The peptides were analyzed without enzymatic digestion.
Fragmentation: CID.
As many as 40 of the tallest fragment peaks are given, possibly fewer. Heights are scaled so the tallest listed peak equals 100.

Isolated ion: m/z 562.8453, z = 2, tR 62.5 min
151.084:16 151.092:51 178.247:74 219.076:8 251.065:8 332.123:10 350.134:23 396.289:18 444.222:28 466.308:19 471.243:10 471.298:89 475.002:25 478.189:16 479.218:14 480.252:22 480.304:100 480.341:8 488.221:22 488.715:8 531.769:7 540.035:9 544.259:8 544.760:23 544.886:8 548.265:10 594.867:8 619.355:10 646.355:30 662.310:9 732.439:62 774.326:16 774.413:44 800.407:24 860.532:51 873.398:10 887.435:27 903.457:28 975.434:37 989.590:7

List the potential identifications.
RYISVLKVF, probable, 90%

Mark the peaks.
480.30 = b8++, 471.30 = b8-H2O++, 732.44 = b6, 860.53 = b7, 619.36 = b5

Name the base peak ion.
You are looking at b8++ at m/z 480.304, which corresponds to the first 8 residues (RYISVLKV), charge 2+.

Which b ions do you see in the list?
b5, b6, b7 and b8.

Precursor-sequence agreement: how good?
The theoretical value, m/z 562.8450, yields a relative error of +0.6 ppm.

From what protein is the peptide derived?
Intermembrane lipid transfer protein VPS13D (VPS13D, Q5THJ4), residues 973 to 981.